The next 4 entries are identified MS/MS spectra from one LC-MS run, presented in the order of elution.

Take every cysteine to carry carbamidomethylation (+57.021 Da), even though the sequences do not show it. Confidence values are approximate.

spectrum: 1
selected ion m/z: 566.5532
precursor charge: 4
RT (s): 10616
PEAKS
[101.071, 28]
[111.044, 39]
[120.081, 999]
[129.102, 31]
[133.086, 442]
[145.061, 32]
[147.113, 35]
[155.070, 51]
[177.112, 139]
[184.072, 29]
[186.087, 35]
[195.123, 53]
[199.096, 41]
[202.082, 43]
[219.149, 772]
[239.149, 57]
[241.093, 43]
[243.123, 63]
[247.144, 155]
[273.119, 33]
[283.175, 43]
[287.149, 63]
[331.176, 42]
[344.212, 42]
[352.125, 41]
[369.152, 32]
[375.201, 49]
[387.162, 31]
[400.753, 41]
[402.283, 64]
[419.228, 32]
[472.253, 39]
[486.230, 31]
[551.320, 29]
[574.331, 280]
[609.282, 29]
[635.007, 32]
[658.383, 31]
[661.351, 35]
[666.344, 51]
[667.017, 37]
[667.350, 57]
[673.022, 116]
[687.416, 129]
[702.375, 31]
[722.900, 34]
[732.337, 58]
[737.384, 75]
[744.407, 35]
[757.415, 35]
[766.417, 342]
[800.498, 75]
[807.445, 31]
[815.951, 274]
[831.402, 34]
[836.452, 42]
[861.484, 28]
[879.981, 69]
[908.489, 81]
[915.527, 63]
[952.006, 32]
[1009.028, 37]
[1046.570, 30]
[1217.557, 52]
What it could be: {"FVGGSGQVSERIMDLLGDRVK": "99%"}
Matched intensity: 68%
Cleavages seen: 15 of 20
Protein match: Amine oxidase [flavin-containing] B (MAOB, P27338)
Precursor neutral mass: 2262.184 Da
Peaks accounted for: 101.071 is Imm-Q, 120.081 is Imm-F, 129.102 is y1-H2O, 145.061 is int GS, 147.113 is y1, 184.072 is int GGS-H2O, 186.087 is int GQ, 202.082 is int GGS, 219.149 is a2, 247.144 is b2, 273.119 is int SGQ, 344.212 is y6²⁺, 400.753 is y7²⁺, 402.283 is y3, 472.253 is int VSER, 574.331 is y5, 635.007 is y17³⁺, 658.383 is y11²⁺, 673.022 is y19³⁺, 687.416 is y6, 722.900 is y12²⁺, 757.415 is y13-H2O²⁺, 766.417 is y13²⁺, 800.498 is y7, 807.445 is y14-NH3²⁺, 815.951 is y14²⁺, 879.981 is y15²⁺, 908.489 is y16²⁺, 915.527 is y8, 952.006 is y17²⁺, 1009.028 is y19²⁺, 1046.570 is y9

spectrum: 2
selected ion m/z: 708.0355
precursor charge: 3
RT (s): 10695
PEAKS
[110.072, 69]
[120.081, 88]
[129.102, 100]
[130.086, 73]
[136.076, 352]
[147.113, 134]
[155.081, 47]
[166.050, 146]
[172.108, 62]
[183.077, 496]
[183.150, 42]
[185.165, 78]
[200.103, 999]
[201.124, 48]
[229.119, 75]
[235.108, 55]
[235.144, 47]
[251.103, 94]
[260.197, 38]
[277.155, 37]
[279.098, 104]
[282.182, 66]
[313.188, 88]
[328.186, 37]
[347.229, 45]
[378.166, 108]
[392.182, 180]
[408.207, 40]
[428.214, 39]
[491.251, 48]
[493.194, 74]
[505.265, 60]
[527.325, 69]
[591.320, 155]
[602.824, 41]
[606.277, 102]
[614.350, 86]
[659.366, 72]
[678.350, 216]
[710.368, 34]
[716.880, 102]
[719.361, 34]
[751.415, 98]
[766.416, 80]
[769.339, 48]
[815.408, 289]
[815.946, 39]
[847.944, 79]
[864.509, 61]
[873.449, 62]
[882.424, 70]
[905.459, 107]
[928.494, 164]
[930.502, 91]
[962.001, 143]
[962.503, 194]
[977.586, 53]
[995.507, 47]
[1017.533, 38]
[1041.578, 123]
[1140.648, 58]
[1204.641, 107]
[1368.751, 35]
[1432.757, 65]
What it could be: {"AQLDYVDLYLIHSPM[Oxidation]SLK": "99%"}
Matched intensity: 82%
Cleavages seen: 15 of 17
Protein match: Aldo-keto reductase family 1 member C3 (AKR1C3, P42330)
Precursor neutral mass: 2121.085 Da
Peaks accounted for: 110.072 is Imm-H, 129.102 is y1-H2O, 130.086 is y1-NH3, 136.076 is Imm-Y, 147.113 is y1, 172.108 is a2, 183.077 is b2-NH3, 200.103 is b2, 201.124 is int SL, 229.119 is int LD, 251.103 is int DY-CO, 260.197 is y2, 277.155 is int LY, 279.098 is int DY, 313.188 is b3, 328.186 is int VDL, 347.229 is y3, 378.166 is int DYV, 392.182 is int LDY, 408.207 is y7²⁺, 428.214 is b4, 491.251 is int LDYV, 493.194 is int DYVD, 505.265 is int DLYL, 591.320 is y5, 602.824 is y10²⁺, 614.350 is y6-CH4SO, 659.366 is y11²⁺, 678.350 is y6, 716.880 is y12²⁺, 751.415 is y7-CH4SO, 766.416 is y13²⁺, 815.408 is y7, 815.946 is y14-CH4SO²⁺, 847.944 is y14²⁺, 905.459 is y15²⁺, 928.494 is y8, 962.001 is y16²⁺, 962.503 is y16²⁺ M+1, 977.586 is y9-CH4SO, 1041.578 is y9, 1140.648 is y10-CH4SO, 1204.641 is y10, 1368.751 is y12-CH4SO, 1432.757 is y12

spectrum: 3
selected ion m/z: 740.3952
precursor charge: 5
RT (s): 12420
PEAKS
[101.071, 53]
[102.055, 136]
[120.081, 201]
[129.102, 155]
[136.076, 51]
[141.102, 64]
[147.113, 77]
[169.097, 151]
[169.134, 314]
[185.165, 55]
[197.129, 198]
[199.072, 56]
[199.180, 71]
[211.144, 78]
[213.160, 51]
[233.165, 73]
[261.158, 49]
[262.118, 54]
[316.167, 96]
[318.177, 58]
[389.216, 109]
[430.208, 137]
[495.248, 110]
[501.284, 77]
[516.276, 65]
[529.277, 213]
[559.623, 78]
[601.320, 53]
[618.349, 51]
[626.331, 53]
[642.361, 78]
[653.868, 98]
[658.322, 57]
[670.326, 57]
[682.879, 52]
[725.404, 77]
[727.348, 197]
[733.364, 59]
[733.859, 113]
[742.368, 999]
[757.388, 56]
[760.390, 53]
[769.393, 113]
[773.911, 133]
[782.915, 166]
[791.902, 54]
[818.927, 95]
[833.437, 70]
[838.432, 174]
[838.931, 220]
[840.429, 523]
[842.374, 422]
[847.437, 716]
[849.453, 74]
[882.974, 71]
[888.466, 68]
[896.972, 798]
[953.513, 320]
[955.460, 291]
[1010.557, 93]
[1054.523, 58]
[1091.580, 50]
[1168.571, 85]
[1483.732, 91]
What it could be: {"GVPLYRHIADLAGNSEVILPVPAFNVIN[Deamidated]GGSHAGNK": "99%"}
Matched intensity: 86%
Cleavages seen: 20 of 35
Protein match: Alpha-enolase (ENO1, P06733)
Precursor neutral mass: 3696.940 Da
Peaks accounted for: 102.055 is Imm-E, 120.081 is Imm-F, 129.102 is a2, 136.076 is Imm-Y, 141.102 is int PA-CO, 147.113 is y1, 169.097 is int PA, 169.134 is int VP-CO, 185.165 is int VI-CO, 197.129 is int VP, 211.144 is int PL, 213.160 is int VI, 261.158 is y2, 262.118 is int FN, 316.167 is int PAF, 318.177 is y3, 389.216 is y4, 430.208 is int PAFN, 495.248 is y15³⁺, 529.277 is int PAFNV, 618.349 is b11²⁺, 626.331 is int PVPAFN, 642.361 is int PAFNVI, 653.868 is b12²⁺, 658.322 is y13²⁺, 670.326 is y7, 727.348 is y8, 733.364 is y15-H2O²⁺, 733.859 is y15-NH3²⁺, 742.368 is y15²⁺, 773.911 is b15-H2O²⁺, 782.915 is b15²⁺, 791.902 is y16²⁺, 838.432 is b16-H2O²⁺, 838.931 is b16-NH3²⁺, 840.429 is y17²⁺, 842.374 is y9, 847.437 is b16²⁺, 888.466 is b17-NH3²⁺, 896.972 is b17²⁺, 953.513 is b18²⁺, 955.460 is y10, 1054.523 is y11, 1168.571 is y12, 1483.732 is y15

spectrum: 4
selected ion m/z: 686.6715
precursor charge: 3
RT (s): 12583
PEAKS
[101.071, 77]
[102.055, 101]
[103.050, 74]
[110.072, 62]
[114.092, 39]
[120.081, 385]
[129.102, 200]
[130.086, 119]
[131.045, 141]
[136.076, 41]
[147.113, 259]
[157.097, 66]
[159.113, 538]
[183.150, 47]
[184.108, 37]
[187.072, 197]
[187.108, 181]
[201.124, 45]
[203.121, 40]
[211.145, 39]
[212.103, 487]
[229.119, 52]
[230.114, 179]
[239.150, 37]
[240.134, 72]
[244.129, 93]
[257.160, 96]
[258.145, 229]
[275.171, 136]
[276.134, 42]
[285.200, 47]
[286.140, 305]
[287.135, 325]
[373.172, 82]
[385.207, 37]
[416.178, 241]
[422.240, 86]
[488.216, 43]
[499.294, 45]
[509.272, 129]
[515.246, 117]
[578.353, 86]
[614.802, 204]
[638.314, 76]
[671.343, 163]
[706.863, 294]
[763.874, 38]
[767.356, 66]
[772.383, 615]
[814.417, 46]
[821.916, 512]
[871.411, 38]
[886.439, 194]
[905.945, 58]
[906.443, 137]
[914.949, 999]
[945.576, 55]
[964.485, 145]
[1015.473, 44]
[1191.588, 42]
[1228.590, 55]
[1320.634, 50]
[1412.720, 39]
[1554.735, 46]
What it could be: {"[Carbamyl]-SVGEVMAIGRTFEESFQK": "99%"}
Matched intensity: 81%
Cleavages seen: 15 of 17
Protein match: Carbamoyl-phosphate synthase [ammonia], mitochondrial (CPS1, P31327)
Precursor neutral mass: 2056.993 Da
Peaks accounted for: 101.071 is Imm-Q, 102.055 is Imm-E, 103.050 is a1, 120.081 is Imm-F, 129.102 is y1-H2O, 130.086 is y1-NH3, 131.045 is b1, 147.113 is y1, 157.097 is int VG, 187.072 is int GE, 201.124 is int EV-CO, 212.103 is b2-H2O, 229.119 is int EV, 230.114 is b2, 257.160 is y2-H2O, 258.145 is y2-NH3, 275.171 is y2, 276.134 is int FQ, 286.140 is int VGE, 287.135 is b3, 385.207 is int VGEV, 416.178 is b4, 422.240 is y3, 509.272 is y4, 515.246 is b5, 614.802 is y10²⁺, 638.314 is y5, 671.343 is y11²⁺, 706.863 is y12²⁺, 763.874 is y13-NH3²⁺, 767.356 is y6, 772.383 is y13²⁺, 821.916 is y14²⁺, 886.439 is y15²⁺, 905.945 is y16-H2O²⁺, 906.443 is y16-NH3²⁺, 914.949 is y16²⁺, 964.485 is y17²⁺, 1015.473 is y8, 1228.590 is y10, 1412.720 is y12

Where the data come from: The sample comes from Homo sapiens. Sample conditions: method: Q Exactive, LC-MS/MS. Peptides were generated by digestion with trypsin. Precursors were fragmented using HCD.